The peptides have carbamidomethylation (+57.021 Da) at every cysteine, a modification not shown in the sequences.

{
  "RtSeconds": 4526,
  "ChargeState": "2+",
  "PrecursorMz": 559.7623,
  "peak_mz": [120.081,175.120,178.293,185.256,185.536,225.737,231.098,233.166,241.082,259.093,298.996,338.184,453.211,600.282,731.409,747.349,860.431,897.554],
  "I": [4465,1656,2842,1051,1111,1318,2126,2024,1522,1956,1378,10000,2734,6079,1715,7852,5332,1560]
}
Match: EELFFDYR
Probability correct: 99%
Next best: n/a
Molecular formula: C53H71N11O16
Theoretical neutral mass: 1117.5080 Da
Precursor mass error: +1.8 ppm
Share of listed intensity explained: 77%
Bond coverage: 6 of 7
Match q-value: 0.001
Observed mass: 1117.510 Da
Order taken from the database: none
Peak identities: 120.081 is immonium F, 175.120 is y1+, 231.098 is a2+, 241.082 is b2-H2O+, 259.093 is b2+, 338.184 is y2+, 453.211 is y3+, 600.282 is y4+, 747.349 is y5+, 860.431 is y6+

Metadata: The sample was taken from Homo sapiens. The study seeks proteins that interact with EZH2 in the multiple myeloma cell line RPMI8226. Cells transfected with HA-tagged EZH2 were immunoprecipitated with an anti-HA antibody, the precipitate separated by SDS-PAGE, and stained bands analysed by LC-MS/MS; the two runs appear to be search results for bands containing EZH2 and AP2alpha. Sample conditions: strain: RPMI8226; material: myeloma cell line immunoprecipitate; genotype: transfected with HA-EZH2 plasmid; treatment: anti-HA immunoprecipitation (bait HA-EZH2); extract: anti-HA immunoprecipitate, SDS-PAGE gel band, trypsin digest. Enzymatic digestion was performed using trypsin. The fragmentation method was HCD, and the measurements were made on LTQ Orbitrap.